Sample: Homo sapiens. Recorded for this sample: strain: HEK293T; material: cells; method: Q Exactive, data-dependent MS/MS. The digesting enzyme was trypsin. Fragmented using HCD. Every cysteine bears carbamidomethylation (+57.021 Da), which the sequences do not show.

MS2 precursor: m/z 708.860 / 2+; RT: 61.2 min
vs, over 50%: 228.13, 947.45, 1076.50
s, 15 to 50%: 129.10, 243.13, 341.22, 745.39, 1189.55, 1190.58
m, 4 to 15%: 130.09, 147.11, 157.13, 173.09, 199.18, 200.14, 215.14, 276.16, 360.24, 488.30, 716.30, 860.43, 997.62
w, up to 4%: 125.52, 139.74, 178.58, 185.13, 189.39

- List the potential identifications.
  {"(carb)-AIIESDQEQGRK": 0.99}

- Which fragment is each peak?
    228.13 b2
  1076.50 y9
  947.45 y8
  745.39 y6
  341.22 b3
  129.10 y1-H2O
  243.13 internal-IE
  860.43 y7
  147.11 y1
  200.14 a2
  360.24 y3
  488.30 y4
  215.14 internal-IE-CO
  130.09 y1-NH3

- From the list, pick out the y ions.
  y1, y3, y4, y6, y7, y8 and y9.

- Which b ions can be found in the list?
  b2 and b3.